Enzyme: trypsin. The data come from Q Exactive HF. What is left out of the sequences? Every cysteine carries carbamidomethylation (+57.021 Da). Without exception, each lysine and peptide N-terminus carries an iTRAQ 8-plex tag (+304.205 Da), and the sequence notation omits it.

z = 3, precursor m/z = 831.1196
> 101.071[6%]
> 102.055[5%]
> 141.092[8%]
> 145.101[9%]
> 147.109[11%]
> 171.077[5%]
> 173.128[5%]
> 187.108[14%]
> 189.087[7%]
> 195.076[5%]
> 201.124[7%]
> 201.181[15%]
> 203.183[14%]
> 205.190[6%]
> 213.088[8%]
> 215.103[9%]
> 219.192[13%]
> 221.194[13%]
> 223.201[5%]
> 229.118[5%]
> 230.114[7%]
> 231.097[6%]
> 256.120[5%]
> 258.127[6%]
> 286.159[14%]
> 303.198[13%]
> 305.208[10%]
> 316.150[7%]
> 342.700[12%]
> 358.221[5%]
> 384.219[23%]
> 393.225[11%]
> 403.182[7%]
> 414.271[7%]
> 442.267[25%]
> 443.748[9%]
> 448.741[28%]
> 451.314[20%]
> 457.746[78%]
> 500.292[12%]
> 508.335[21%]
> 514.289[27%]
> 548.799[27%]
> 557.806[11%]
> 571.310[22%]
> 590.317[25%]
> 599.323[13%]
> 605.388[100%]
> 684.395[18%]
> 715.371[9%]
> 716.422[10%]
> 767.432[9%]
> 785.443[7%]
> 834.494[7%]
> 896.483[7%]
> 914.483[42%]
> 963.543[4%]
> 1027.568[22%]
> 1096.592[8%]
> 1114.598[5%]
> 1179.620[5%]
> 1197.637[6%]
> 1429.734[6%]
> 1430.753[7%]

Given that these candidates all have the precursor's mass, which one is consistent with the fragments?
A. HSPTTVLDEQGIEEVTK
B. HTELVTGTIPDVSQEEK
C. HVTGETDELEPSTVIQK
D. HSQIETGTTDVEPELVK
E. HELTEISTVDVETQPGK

Candidate E.

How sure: very high
Peak labels:
| m/z | ion |
|---|---|
| 605.388 | y3 |
| 457.746 | b5²⁺ |
| 914.483 | b5 |
| 448.741 | b5-H2O²⁺ |
| 548.799 | b7-H2O²⁺ |
| 514.289 | b6²⁺ |
| 442.267 | b1 |
| 384.219 | b4-H2O²⁺ |
| 571.310 | b2 |
| 1027.568 | b6 |
| 508.335 | y2 |
| 451.314 | y1 |
| 684.395 | b3 |
| 187.108 | internal VD-CO |
| 286.159 | b2²⁺ |
| 599.323 | b8-H2O²⁺ |
| 303.198 | y3²⁺ |
| 342.700 | b3²⁺ |
| 393.225 | b4²⁺ |
| 557.806 | b7²⁺ |
| 716.422 | y4-NH3 |
| 305.208 | cleaved tag |
| 715.371 | b10²⁺ |
| 215.103 | internal VD |
| 767.432 | b4-H2O |
| 213.088 | internal TE-H2O |
| 1096.592 | b7-H2O |
| 834.494 | y5 |
| 785.443 | b4 |
| 201.124 | internal IS |
| 414.271 | a1 |
| 403.182 | internal STVD |
| 189.087 | internal ST |
| 316.150 | internal TVD |
| 230.114 | internal TQ |
| 101.071 | Imm-Q |
| 1197.637 | b8-H2O |
| 1429.734 | b10 |
| 231.097 | internal TE |
| 173.128 | internal IS-CO |
| 229.118 | internal VE |
| 102.055 | Imm-E |
| 1114.598 | b7 |
| 171.077 | internal ST-H2O |
| 963.543 | y6 |